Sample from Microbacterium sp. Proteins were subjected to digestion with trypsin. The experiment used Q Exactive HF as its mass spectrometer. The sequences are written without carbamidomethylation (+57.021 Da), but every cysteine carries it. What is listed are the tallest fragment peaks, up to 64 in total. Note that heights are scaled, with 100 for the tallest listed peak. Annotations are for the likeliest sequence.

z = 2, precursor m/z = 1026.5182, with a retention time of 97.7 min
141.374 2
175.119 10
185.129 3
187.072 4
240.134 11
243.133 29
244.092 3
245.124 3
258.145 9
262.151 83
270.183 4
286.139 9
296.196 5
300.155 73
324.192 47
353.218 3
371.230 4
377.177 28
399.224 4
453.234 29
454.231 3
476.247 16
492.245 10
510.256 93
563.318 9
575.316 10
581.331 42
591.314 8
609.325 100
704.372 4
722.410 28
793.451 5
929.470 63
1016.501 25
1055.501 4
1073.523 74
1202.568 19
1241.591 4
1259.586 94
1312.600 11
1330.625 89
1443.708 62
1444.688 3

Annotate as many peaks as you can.
ion	m/z
y1 +R	175.119
y2 +S	262.151
y3 +D	377.177
y4 +V	476.247
y5 +V	575.316
y8 +PQE	929.470
y9 +S	1016.501
y10 +G	1073.523
y11 +E	1202.568
y12 +G	1259.586
y13 +A	1330.625
y14 +I	1443.708
b3 +[Gln->pyro-Glu]-QVL	324.192
b4 +E	453.234
b5 +G	510.256
b6 +V	609.325
b7 +I	722.410
b8 +A	793.451
y2-NH3	245.124
b5-H2O	492.245
b6-H2O	591.314
a3	296.196
a6	581.331
internal IA	185.129
internal EG	187.072
internal LE	243.133
internal GEG	244.092
internal GVI	270.183
internal EGV	286.139
internal LEG	300.155
internal VLEG	399.224
internal PQEV	454.231

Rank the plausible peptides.
[Gln->pyro-Glu]-QVLEGVIAGEGSPQEVVDSR (99%)